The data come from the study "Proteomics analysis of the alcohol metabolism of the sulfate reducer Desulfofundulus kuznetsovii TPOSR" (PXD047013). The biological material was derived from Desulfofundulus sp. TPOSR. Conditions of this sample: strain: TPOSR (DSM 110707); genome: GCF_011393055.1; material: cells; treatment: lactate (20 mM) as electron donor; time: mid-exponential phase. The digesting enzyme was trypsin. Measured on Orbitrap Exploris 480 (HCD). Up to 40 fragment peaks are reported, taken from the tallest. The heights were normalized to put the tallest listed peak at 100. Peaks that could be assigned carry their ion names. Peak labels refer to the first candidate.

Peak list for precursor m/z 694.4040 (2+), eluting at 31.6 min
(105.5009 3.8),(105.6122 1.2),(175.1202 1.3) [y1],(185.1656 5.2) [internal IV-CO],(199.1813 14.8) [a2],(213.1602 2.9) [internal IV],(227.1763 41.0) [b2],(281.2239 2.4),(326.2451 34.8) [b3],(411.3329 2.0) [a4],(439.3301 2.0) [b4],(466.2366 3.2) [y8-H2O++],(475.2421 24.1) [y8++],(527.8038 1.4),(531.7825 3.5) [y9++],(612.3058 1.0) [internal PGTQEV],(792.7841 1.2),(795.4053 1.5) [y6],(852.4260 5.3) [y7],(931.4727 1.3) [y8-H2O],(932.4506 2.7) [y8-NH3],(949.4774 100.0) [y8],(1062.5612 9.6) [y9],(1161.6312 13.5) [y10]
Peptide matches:
  LIVIPGTQEVYR	high, 99%
Modifications: none; Formula: C64H106N16O18; Calculated monoisotopic mass: 1386.7871 Da; Precursor mass error: +4.6 ppm; Matched intensity: 96%; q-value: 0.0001; Source protein: 3-isopropylmalate dehydratase large subunit (leuC, A0A1M6E590); Residues: 326-337; Order taken from the database: T7-Y11